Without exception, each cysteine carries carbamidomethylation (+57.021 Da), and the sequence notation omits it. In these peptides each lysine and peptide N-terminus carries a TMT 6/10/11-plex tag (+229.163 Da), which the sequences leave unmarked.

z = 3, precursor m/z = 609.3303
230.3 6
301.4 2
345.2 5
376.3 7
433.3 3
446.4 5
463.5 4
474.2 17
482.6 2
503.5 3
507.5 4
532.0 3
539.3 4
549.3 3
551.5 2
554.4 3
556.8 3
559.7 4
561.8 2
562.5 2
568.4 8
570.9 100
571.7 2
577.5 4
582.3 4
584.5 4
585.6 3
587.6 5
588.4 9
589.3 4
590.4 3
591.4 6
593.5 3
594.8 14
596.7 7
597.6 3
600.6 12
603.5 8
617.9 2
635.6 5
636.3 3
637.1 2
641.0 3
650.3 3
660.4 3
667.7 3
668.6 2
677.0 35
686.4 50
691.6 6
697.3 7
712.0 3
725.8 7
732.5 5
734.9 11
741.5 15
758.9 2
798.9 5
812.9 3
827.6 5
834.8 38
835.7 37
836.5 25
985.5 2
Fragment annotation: no assignments
Leading candidate: no reliable match
Observed mass: 1824.969 Da

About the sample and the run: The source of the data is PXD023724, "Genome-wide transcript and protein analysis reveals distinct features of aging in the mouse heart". The sample comes from Mus musculus. The protease here was trypsin. How were the spectra acquired? On Orbitrap Fusion, using CID. Low-resolution MS/MS; allow 0.5 m/z on fragment masses.